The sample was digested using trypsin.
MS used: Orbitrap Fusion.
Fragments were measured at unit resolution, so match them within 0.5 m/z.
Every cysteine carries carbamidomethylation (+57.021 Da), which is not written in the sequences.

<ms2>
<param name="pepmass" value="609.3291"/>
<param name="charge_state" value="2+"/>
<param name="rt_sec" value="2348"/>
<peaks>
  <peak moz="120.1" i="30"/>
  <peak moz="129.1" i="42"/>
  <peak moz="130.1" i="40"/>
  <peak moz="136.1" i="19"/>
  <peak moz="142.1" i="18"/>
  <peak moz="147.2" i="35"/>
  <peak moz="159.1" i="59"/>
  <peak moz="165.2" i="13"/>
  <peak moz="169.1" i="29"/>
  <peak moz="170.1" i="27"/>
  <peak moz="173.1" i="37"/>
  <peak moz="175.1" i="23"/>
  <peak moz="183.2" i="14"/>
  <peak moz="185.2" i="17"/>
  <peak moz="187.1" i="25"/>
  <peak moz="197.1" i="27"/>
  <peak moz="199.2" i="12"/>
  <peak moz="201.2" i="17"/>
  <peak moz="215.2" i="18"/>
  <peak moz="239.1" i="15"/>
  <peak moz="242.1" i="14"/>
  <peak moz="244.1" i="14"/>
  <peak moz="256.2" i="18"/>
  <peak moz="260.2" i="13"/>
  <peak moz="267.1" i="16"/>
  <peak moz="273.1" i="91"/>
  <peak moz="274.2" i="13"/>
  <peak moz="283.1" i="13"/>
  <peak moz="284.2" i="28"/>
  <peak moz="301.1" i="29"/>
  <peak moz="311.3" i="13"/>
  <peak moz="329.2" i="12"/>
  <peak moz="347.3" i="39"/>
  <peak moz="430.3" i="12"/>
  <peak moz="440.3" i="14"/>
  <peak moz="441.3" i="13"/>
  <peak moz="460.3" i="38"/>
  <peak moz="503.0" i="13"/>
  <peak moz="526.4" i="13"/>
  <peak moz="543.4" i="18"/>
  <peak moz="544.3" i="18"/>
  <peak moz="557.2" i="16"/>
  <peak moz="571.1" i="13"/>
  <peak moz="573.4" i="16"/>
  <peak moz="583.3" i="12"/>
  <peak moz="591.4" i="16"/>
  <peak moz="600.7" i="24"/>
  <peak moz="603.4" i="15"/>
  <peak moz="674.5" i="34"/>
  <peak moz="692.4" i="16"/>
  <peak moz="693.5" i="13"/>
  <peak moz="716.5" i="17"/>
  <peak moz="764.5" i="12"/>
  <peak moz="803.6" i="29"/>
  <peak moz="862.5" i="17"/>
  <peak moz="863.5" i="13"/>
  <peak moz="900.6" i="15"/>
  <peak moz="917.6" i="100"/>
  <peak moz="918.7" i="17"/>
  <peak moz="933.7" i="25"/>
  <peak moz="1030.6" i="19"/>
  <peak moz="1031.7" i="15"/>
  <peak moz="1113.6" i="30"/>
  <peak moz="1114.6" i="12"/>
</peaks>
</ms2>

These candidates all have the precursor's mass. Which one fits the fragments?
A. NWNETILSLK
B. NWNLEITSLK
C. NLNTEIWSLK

NWNETILSLK, option A.

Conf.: 98%
Assigned peaks: 129.1 = y1-18, 147.2 = y1, 159.1 = W immonium, 242.1 = y2-18, 260.2 = y2, 273.1 = a2, 283.1 = b2-18, 284.2 = b2-17, 301.1 = b2, 347.3 = y3, 460.3 = y4, 573.4 = y5, 674.5 = y6, 803.6 = y7, 900.6 = y8-17, 917.6 = y8, 918.7 = y8 13C